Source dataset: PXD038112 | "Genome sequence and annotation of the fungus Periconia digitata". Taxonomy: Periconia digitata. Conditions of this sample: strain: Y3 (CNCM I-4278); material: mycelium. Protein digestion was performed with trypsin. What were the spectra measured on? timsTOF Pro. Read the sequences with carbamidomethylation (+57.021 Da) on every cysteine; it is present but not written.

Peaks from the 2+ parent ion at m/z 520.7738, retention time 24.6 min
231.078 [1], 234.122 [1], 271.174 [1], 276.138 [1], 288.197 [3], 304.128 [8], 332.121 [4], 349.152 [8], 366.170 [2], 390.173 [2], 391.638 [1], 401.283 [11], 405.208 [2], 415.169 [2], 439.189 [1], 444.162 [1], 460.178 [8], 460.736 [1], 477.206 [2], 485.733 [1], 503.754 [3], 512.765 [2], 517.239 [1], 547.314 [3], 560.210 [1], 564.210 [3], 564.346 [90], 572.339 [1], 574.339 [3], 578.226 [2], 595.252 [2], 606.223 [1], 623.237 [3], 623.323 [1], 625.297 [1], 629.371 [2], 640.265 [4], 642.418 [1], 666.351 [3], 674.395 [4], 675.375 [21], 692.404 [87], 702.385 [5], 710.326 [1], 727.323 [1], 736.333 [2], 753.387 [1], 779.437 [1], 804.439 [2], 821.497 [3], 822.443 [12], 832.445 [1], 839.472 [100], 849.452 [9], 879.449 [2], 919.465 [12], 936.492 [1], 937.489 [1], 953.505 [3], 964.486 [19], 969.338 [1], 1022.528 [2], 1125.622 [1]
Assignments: [(288.197, "y2 +IR"), (401.283, "y3 +I"), (564.346, "y4 +Y"), (692.404, "y5 +Q"), (839.472, "y6 +F"), (953.505, "y7 +N"), (349.152, "b3 +SNF"), (477.206, "b4 +Q"), (640.265, "b5 +Y"), (271.174, "y2-NH3"), (547.314, "y4-NH3"), (675.375, "y5-NH3"), (822.443, "y6-NH3"), (936.492, "y7-NH3"), (332.121, "b3-NH3"), (460.178, "b4-NH3"), (623.237, "b5-NH3"), (736.333, "b6-NH3"), (390.173, "internal NFQ"), (405.208, "internal QYI")]
Rank 1: SNFQYIIR (confidence 0.99)
PTMs: none
Formula: C48H73N13O13
Error: -11.6 ppm
Backbone bonds with an ion: 6 of 7
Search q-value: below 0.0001